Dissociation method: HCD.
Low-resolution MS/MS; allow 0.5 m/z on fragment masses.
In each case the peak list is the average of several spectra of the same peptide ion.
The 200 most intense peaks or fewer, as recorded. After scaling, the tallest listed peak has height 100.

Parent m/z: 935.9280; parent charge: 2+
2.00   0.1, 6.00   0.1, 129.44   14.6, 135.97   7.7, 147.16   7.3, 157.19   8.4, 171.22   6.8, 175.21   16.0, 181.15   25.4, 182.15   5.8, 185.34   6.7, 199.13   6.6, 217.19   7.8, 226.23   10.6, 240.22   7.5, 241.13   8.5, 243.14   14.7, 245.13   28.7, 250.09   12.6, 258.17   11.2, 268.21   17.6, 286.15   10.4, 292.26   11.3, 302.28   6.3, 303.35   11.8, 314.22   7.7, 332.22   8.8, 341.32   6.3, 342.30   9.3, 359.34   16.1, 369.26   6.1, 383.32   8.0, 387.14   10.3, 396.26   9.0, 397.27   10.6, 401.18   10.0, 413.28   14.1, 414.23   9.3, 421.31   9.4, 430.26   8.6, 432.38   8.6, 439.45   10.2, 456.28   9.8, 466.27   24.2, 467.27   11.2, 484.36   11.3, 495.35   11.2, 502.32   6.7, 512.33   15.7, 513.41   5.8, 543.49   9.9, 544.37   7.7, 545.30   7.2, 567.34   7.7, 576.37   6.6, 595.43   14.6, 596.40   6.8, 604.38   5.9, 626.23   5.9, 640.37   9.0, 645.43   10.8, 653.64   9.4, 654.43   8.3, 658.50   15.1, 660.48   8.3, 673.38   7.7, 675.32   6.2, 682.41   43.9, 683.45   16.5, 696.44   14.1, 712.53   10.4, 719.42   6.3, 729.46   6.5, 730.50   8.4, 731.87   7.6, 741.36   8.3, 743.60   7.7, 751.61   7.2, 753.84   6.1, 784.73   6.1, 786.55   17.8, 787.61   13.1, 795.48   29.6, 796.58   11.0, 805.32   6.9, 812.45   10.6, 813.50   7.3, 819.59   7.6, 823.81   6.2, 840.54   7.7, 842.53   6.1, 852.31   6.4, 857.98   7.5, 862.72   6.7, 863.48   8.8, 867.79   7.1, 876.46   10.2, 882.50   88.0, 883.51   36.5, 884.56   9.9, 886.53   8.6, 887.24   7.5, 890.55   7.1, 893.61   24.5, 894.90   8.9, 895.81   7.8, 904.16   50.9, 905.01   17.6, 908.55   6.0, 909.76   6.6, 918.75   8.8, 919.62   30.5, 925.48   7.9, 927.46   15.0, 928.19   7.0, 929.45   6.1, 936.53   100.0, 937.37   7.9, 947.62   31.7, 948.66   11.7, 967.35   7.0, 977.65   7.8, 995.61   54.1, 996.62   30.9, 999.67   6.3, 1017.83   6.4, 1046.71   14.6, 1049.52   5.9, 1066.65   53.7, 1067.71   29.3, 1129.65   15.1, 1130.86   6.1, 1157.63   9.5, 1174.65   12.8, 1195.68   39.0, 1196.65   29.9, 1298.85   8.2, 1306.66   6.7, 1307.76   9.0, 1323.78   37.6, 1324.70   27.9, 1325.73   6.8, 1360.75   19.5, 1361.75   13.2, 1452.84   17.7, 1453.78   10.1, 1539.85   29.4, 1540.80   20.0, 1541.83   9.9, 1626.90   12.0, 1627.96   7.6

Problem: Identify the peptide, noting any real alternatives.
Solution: M(+15.99)PSSEQEALSLSEYQR
Posterior probability: 0.99

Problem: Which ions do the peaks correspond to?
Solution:
| m/z | ion |
|---|---|
| 882.50 | y7 |
| 995.61 | y8 |
| 1066.65 | y9 |
| 682.41 | y5 |
| 1195.68 | y10 |
| 1323.78 | y11 |
| 883.51 | y7 M+1 |
| 996.62 | y8 M+1 |
| 1196.65 | y10 M+1 |
| 795.48 | y6 |
| 1539.85 | y13 |
| 1067.71 | y9 M+1 |
| 245.13 | b2 |
| 1324.70 | y11 M+1 |
| 466.27 | y3 |
| 1540.80 | y13 M+1 |
| 1452.84 | y12 |
| 683.45 | y5 M+1 |
| 175.21 | y1 |
| 595.43 | y4 |
| 1626.90 | y14 |
| 303.35 | y2 |
| 796.58 | y6 M+1 |
| 876.46 | b8 |
| 1453.78 | y12 M+1 |
| 401.18 | b4-H2O |
| 332.22 | b3 |
| 157.19 | y1-H2O |
| 217.19 | a2 |
| 314.22 | b3-H2O |
| 1627.96 | y14 M+1 |
| 805.32 | b7 |
| 596.40 | y4 M+1 |
| 862.72 | y15++ |
| 1306.66 | y11-NH3 |
| 1049.52 | y9-NH3 |

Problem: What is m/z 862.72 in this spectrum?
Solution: The peak at m/z 862.72 is assigned to y15++, which represents the last 15 residues (PSSEQEALSLSEYQR), charge 2+.